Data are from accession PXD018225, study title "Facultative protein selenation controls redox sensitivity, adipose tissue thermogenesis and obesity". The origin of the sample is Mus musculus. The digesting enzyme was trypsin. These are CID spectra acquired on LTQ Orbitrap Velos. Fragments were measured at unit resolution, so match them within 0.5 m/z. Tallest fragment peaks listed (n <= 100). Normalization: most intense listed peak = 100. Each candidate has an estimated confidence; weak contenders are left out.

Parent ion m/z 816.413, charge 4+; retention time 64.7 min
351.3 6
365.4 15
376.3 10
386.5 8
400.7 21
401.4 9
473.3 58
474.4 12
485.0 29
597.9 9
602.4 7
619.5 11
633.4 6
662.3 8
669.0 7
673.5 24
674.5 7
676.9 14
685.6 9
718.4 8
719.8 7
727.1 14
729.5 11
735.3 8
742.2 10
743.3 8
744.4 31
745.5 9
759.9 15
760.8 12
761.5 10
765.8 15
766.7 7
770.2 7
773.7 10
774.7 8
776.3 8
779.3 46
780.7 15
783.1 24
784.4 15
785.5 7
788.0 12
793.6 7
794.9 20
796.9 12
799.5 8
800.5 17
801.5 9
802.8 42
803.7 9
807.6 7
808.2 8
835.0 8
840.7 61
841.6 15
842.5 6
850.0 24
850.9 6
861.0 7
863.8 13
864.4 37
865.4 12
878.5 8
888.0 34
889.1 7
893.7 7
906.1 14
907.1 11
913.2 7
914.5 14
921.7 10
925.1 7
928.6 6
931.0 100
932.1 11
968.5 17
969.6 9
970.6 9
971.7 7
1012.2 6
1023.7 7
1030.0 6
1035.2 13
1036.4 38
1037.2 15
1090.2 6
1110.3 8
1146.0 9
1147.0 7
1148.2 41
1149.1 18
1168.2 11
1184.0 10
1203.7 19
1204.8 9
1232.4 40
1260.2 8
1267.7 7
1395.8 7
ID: [TMT6plex]-K[TMT6plex]AAAPAPEEEMDEC[Nethylmaleimide]EQALAAEPK[TMT6plex], carrying a sodium ion in place of a proton (+21.982 Da) at an undetermined site
Probability: 90%
Competing matches: none close
Protein match: Elongation factor 1-gamma (Eef1g, Q9D8N0)
Identified fragments: 376.3 [y1] | 473.3 [y2] | 602.4 [y3] | 673.5 [y4] | 744.4 [y5] | 928.6 [y7] | 783.1 [y11 2+] | 840.7 [y12 2+] | 1035.2 [y15 2+] | 1148.2 [y17 2+] | 1184.0 [y18 2+] | 1232.4 [y19 2+] | 1267.7 [y20 2+] | 729.5 [b3] | 365.4 [b3 2+] | 800.5 [b4] | 400.7 [b4 2+] | 968.5 [b6] | 485.0 [b6 2+] | 597.9 [b8 2+] | 662.3 [b9 2+] | 727.1 [b10 2+] | 850.0 [b12 2+] | 914.5 [b13 2+] | 1168.2 [b16 2+] | 1203.7 [b17 2+] | 1260.2 [b18 2+] | 1395.8 [b21 2+] | 474.4 [y2 M+1] | 674.5 [y4 M+1] | 745.5 [y5 M+1] | 801.5 [b4 M+1] | 969.6 [b6 M+1]